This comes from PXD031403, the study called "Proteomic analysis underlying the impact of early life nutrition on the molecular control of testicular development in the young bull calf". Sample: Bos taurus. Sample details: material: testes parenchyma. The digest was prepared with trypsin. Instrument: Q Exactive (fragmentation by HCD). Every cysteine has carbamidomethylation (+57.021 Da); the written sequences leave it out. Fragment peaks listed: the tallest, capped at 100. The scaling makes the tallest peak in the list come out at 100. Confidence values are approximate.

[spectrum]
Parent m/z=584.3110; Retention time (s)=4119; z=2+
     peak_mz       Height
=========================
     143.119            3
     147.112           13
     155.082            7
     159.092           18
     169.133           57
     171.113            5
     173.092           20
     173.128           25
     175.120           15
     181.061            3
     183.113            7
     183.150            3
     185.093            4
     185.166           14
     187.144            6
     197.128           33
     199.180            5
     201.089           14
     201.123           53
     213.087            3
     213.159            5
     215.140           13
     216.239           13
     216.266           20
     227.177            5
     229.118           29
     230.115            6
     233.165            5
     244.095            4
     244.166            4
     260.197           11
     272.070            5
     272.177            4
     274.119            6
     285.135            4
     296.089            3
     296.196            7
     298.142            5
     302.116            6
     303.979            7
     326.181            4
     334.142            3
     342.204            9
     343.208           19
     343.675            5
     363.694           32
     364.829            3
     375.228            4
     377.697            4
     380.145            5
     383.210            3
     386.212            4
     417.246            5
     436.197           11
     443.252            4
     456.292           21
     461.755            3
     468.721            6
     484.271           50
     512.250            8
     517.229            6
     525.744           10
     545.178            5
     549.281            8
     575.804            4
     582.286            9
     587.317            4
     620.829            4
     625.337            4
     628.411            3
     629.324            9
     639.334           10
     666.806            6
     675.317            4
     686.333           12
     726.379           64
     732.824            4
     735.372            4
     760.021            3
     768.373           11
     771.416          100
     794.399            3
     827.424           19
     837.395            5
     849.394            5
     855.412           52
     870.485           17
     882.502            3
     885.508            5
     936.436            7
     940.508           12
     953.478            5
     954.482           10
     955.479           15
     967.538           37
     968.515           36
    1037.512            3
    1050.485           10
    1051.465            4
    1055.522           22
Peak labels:
m/z 159.092: imm W
m/z 173.092: a2
m/z 175.120: y1
m/z 201.089: b2
m/z 298.142: b3
m/z 326.181: y3-NH3
m/z 343.208: y3
m/z 377.697: y6-NH3^2+
m/z 383.210: int. PVW
m/z 386.212: y6^2+
m/z 456.292: y4
m/z 484.271: y8^2+
m/z 512.250: int. EPVW
m/z 575.804: precursor-NH3^2+
m/z 625.337: int. PVWEL
m/z 771.416: y6
m/z 870.485: y7
m/z 967.538: y8
Ranked matches:
- AEPVWELPAR | confident, 99%
PTMs: none
Formula: C54H82N14O15
Calculated monoisotopic mass: 1166.6084 Da
Error: -0.8 ppm
Matched intensity: 28%
Bonds covered: 6 of 9
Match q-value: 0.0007
Source protein: Formin homology 2 domain containing 1 (FHOD1, G3MYQ1)
Taxon: Bos taurus
Precursor neutral mass: 1166.607 Da
Residues whose order the peaks leave open: A1-E2, W5-E6, P8-A9
Apparently also in the isolation window: LSISETYDLK/2 at m/z 584.81, with y1 147.112, b2 201.123, y2 260.197, y5 639.334, b7 794.399, y7 855.412, y9 1055.522